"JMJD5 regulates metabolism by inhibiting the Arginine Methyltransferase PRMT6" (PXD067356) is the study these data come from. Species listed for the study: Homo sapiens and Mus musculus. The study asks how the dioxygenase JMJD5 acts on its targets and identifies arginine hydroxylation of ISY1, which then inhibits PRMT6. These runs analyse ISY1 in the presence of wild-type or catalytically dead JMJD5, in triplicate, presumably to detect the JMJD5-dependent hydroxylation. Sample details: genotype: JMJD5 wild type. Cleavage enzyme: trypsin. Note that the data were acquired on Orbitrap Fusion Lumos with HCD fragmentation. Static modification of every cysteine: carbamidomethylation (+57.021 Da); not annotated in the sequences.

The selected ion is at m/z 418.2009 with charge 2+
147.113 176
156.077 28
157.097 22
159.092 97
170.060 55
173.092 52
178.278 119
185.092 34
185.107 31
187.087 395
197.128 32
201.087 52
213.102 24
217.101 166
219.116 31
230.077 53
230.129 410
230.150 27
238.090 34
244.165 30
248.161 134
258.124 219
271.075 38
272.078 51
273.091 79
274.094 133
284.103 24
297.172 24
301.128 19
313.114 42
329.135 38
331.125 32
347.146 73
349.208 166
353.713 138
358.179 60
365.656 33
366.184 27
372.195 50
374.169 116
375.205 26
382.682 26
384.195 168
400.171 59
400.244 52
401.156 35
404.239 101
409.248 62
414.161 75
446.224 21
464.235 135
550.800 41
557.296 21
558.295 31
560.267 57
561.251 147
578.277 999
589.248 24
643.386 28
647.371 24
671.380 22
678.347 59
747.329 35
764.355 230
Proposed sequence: AWNDTTK, 0.99
Formula: C36H54N10O13 | Mass error: +0.1 ppm | Share of listed intensity explained: 54% | Bond coverage: 6 of 6 | Measured neutral mass: 834.387 Da
Fragment assignments: {"y1": 147.113, "y2": 248.161, "y3": 349.208, "y4": 464.235, "y5": 578.277, "y6": 764.355, "y6++": 382.682, "b2": 258.124, "y2-H2O": 230.150, "y4-H2O": 446.224, "y5-H2O": 560.267, "y5-NH3": 561.251, "y6-NH3": 747.329, "y6-NH3++": 374.169, "a2": 230.129, "int ND": 230.077, "int WN": 301.128, "int NDT-H2O": 313.114, "int NDT": 331.125, "immonium W": 159.092}